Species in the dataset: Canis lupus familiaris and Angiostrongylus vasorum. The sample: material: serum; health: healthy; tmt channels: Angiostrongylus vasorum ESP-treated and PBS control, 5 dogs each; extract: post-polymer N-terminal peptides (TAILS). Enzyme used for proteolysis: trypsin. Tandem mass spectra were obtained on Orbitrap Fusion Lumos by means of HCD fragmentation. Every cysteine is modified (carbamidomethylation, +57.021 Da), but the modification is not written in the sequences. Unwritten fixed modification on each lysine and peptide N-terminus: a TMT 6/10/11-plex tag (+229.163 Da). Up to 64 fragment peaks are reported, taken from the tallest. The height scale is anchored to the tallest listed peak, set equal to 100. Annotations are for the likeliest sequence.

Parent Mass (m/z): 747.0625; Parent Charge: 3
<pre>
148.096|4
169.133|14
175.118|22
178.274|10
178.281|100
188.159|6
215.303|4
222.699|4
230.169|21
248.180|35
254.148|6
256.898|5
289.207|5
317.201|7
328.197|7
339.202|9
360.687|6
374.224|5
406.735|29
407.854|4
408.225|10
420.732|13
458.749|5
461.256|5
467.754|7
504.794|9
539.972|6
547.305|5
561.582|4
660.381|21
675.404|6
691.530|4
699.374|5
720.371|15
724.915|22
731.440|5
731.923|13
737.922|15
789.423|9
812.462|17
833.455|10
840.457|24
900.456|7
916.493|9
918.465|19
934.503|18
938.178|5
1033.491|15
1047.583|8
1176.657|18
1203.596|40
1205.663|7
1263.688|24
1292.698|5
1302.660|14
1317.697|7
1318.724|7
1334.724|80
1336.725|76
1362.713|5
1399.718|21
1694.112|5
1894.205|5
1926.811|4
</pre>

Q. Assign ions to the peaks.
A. y1 175.118 | y5 660.381 | y6 789.423 | y7 918.465 | y8 1033.491 | y10 1203.596 | y11 1302.660 | y12 1399.718 | b5 840.457 | b5++ 420.732 | b8++ 547.305 | y7-H2O 900.456 | a5 812.462 | int. PVG 254.148 | int. PLQ 339.202 | cleaved tag 230.169

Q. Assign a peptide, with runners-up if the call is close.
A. IISCHPVGIDEEPLQFR
Estimated confidence: 0.99